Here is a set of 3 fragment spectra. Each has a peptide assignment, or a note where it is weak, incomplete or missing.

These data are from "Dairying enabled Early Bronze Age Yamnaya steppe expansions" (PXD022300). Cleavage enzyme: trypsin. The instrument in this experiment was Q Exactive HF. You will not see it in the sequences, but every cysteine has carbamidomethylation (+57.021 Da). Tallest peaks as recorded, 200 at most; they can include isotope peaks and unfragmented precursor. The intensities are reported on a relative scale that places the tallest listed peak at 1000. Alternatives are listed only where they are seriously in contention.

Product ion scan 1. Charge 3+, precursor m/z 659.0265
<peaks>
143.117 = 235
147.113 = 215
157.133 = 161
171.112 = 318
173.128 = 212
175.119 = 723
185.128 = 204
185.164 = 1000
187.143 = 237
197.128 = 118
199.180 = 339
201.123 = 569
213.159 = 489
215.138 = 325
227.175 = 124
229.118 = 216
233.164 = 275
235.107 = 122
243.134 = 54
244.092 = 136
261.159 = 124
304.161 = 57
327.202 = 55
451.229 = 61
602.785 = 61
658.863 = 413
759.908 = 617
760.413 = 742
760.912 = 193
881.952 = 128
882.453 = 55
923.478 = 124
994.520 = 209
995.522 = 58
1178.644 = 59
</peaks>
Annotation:
- 147.113: y1
- 760.413: y7
- 923.478: y8
- 994.520: y9
- 1178.644: y11
- 759.908: y15++
- 213.159: b2
- 327.202: b3
- 185.164: a2
- 143.117: int. GL-CO
- 157.133: int. AL-CO
- 171.112: int. GL
- 185.128: int. AL
- 215.138: int. LE-CO
- 235.107: int. AY
- 243.134: int. LE
- 244.092: int. NE
- 995.522: y9 isotope
Proposed sequence: IVNEPTAAALAYGLEKGEK picked at isotope +1
How sure: 90%

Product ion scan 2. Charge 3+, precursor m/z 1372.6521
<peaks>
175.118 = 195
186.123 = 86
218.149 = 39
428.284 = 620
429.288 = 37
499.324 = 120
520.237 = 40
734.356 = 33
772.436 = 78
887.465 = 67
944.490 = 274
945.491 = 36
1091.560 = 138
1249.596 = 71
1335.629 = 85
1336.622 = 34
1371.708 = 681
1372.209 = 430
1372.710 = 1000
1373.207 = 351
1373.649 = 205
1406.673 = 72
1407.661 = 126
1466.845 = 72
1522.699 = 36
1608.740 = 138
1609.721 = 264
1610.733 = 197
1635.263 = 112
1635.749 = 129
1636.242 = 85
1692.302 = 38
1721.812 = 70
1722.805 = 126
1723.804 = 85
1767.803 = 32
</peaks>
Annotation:
- 218.149: y2
- 428.284: y4
- 499.324: y5
- 772.436: y7
- 887.465: y8
- 1249.596: y11
- 1407.661: y13
- 1608.740: y15
- 1635.263: y30++
- 186.123: a2
- 429.288: y4 isotope
Proposed sequence: NVDGTFVIGVNEEKYDPATMNIVSNASCTTN[+0.9840]CLAPLAK picked at isotope +1
How sure: 30%
Alternatives: NVDGTFVIGVNEEKYDPATMNIVSN[+0.9840]ASCTTN[+0.9840]CLAPLAK (15%)

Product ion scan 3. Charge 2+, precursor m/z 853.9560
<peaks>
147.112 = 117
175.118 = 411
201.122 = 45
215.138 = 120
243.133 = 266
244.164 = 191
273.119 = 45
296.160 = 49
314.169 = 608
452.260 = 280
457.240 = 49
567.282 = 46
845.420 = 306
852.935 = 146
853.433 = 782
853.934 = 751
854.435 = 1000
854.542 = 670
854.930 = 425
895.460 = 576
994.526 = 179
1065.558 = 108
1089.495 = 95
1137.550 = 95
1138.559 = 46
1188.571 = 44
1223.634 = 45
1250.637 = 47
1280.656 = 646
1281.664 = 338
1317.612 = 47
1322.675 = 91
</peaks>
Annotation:
- 147.112: y1
- 244.164: y2
- 452.260: y4
- 567.282: y5
- 895.460: y9
- 994.526: y10
- 1065.558: y11
- 1223.634: y13
- 1280.656: y14
- 243.133: b2
- 314.169: b3
- 296.160: b3-H2O
- 215.138: a2
- 1281.664: y14 isotope
Proposed sequence: ELAIGGTAVGTGLN[+0.9840]AHPK
How sure: 99%